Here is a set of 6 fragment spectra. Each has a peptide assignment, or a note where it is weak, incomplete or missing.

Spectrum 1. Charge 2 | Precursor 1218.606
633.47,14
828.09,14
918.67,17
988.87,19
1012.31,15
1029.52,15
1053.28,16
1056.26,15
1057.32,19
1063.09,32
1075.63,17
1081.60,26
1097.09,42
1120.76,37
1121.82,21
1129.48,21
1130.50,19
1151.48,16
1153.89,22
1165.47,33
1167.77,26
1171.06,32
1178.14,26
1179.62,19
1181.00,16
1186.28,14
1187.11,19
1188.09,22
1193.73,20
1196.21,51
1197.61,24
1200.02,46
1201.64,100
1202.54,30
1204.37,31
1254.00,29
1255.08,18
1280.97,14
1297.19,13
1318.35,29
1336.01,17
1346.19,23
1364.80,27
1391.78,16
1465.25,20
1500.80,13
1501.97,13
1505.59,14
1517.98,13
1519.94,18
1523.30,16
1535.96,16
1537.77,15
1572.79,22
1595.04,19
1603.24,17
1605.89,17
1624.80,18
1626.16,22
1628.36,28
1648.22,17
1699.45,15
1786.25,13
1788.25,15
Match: NAWSVAAITSAIMTTATIQDNEK [tentative, 60%]; else something unlisted [tentative, 40%]
Peaks accounted for: 633.47 [y5], 918.67 [y8], 1120.76 [y10], 1364.80 [y12], 1500.80 [b15-H2O], 1572.79 [b16-NH3], 1121.82 [y10 iso1], 1501.97 [b15-H2O iso1]

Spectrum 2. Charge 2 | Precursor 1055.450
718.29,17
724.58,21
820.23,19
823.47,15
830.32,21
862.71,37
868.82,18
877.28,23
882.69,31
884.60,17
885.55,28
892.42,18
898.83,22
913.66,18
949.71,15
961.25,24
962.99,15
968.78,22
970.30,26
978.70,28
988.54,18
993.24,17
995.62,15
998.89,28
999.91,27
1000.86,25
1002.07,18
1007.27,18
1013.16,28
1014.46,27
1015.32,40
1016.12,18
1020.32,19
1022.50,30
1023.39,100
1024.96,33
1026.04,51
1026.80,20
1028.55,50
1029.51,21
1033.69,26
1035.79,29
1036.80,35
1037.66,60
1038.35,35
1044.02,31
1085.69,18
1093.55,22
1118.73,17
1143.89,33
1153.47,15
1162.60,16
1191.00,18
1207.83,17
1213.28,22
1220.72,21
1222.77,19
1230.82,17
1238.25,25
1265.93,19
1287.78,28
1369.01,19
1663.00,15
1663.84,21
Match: YYGYEM(ox)GSSGFQYISDAR [fairly confident, 90%]
Peaks accounted for: 724.58 [y6], 1143.89 [y10], 1230.82 [y11], 1287.78 [y12], 718.29 [y13++], 823.47 [b6], 1663.00 [b14], 862.71 [b7-H2O], 949.71 [b8-H2O]

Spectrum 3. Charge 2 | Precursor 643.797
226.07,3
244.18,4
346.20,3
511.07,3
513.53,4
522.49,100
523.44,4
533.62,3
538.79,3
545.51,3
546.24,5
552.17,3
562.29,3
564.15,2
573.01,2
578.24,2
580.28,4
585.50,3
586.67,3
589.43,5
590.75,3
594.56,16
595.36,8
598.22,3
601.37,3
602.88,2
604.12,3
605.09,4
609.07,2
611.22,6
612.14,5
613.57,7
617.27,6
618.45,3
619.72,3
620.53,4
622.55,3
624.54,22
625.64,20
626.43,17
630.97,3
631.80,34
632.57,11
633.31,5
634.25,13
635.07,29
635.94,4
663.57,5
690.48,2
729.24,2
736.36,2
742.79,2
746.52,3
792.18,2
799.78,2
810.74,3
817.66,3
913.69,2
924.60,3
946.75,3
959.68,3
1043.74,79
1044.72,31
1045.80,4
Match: NEPEDADAVQAK [confident, 99%]
Peaks accounted for: 631.80 [y6], 817.66 [y8], 946.75 [y9], 1043.74 [y10], 522.49 [y10++], 244.18 [b2], 585.50 [b5], 613.57 [y6-H2O], 924.60 [b9-NH3], 635.07 [prec-H2O++], 1044.72 [y10 iso1]

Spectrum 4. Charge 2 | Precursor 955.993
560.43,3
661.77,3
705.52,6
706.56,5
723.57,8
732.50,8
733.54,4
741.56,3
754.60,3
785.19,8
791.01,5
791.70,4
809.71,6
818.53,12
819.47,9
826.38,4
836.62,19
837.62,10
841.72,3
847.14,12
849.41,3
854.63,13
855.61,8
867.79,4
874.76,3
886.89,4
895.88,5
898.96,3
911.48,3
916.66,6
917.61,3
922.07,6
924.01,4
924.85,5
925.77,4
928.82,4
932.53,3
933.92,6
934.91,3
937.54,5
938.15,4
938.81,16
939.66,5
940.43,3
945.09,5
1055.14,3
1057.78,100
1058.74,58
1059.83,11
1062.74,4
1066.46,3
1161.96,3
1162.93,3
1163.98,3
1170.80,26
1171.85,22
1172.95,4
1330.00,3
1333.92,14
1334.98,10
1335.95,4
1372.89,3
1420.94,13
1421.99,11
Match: FETLSYLPDLSADQIAK [fairly confident, 90%]
Peaks accounted for: 732.50 [y7], 1057.78 [y10], 1170.80 [y11], 1333.92 [y12], 1420.94 [y13], 741.56 [b6], 854.63 [b7], 560.43 [b5-H2O], 723.57 [b6-H2O], 836.62 [b7-H2O], 733.54 [y7 iso1], 837.62 [b7-H2O iso1], 855.61 [b7 iso1], 1058.74 [y10 iso1], 1171.85 [y11 iso1], 1334.98 [y12 iso1], 1421.99 [y13 iso1]

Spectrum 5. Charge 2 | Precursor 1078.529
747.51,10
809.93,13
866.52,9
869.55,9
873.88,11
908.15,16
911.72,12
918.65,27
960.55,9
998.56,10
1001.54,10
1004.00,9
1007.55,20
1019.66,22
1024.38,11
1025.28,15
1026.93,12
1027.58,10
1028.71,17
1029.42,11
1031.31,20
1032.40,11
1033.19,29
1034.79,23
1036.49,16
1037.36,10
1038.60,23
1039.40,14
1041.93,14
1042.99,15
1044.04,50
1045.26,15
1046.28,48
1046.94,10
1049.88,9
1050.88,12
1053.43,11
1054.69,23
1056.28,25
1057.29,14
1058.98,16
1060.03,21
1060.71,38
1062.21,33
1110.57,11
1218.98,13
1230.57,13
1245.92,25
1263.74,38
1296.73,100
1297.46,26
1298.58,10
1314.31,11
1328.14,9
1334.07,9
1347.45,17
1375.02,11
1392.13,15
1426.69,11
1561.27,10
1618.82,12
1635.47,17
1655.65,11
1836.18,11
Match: AAPEVEAAATPVRQEDTVSNT [fairly confident, 90%]
Peaks accounted for: 1007.55 [y19++], 1263.74 [b13], 1618.82 [b16-NH3]

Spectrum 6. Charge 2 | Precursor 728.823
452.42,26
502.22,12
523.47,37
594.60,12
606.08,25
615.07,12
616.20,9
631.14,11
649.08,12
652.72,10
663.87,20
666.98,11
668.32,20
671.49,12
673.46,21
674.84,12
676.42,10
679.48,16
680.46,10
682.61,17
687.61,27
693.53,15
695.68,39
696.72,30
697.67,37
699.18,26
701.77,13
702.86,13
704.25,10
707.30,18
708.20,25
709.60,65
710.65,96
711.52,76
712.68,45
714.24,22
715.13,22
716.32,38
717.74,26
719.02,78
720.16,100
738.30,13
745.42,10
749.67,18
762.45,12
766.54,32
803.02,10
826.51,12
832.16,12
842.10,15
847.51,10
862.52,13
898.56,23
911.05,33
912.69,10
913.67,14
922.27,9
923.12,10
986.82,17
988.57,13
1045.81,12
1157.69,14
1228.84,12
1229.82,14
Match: EVADEM(ox)ATAAYNR [confident, 99%]
Peaks accounted for: 452.42 [y3], 523.47 [y4], 594.60 [y5], 695.68 [y6], 766.54 [y7], 913.67 [y8], 1157.69 [y10], 1228.84 [y11], 615.07 [y11++], 762.45 [b7], 673.46 [b6-H2O], 720.16 [prec-H2O++]

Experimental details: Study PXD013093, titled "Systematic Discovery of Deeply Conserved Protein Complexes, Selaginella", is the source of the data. Material from Selaginella moellendorffii was analysed. The proteins had been digested by trypsin. Spectrometer: Orbitrap Fusion Lumos. Fragment masses are of low resolution, good to about 0.5 m/z.